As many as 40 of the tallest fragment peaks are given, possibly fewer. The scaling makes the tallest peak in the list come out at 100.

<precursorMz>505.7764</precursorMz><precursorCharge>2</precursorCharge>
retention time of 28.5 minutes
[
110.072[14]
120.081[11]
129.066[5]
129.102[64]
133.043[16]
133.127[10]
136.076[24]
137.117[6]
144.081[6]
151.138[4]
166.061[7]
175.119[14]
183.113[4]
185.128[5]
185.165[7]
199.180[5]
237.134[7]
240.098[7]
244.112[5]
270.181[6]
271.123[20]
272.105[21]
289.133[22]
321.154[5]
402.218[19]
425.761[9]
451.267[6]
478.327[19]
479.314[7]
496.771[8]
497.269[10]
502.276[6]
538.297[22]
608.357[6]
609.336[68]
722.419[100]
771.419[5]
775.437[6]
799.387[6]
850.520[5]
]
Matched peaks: y1 +R at 175.119, y3 +LY at 451.267, y4 +S at 538.297, y5 +A at 609.336, y6 +L at 722.419, y7 +K at 850.520, y7++ at 425.761, b2 +C(+57.02)K at 289.133, b3 +L at 402.218, y2-NH3 at 321.154, b2-H2O at 271.123, b2-NH3 at 272.105, a1 at 133.043, precursor-H2O++ at 496.771, precursor-NH3++ at 497.269, internal-LA at 185.128, imm Y at 136.076
Assignment: C(+57.02)KLASLYR 99%
Calculated monoisotopic mass: 1009.5379 Da

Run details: Organism of origin: Homo sapiens. Sample conditions: extract: whole proteome; method: triplex SILAC (light/medium/heavy), basic reversed-phase fractionation, Q Exactive; silac mix: light DMSO, medium lenalidomide 1 uM, heavy lenalidomide 10 uM; fraction: 06. The proteins were cleaved with trypsin. The method of fragmentation was HCD.